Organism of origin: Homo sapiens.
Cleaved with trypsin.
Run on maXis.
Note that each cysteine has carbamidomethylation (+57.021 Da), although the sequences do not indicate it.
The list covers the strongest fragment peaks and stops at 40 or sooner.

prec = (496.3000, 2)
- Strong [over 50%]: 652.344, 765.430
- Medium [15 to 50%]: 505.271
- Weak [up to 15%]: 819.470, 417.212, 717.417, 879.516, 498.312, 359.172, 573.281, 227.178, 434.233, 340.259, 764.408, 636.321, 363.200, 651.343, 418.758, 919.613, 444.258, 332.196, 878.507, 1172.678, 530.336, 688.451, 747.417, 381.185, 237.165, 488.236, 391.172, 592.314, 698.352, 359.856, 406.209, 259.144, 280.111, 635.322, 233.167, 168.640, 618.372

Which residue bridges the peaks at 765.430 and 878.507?
The residue matching the gap of 113.077 is leucine or isoleucine (L/I), residue mass 113.084.

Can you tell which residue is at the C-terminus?
It is arginine (R).

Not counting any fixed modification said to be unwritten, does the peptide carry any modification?
No.

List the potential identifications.
#1 ILLKYGER, very likely

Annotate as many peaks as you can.
y5 652.344 | y6 765.430 | y7 878.507 | b2 227.178 | b3 340.259 | b6 688.451 | y5-NH3 635.322 | y6-H2O 747.417

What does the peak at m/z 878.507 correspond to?
At m/z 878.507: y7, corresponding to the last 7 residues (LLKYGER), charge 1+.

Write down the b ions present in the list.
b2, b3 and b6.

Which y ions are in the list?
y5, y6 and y7.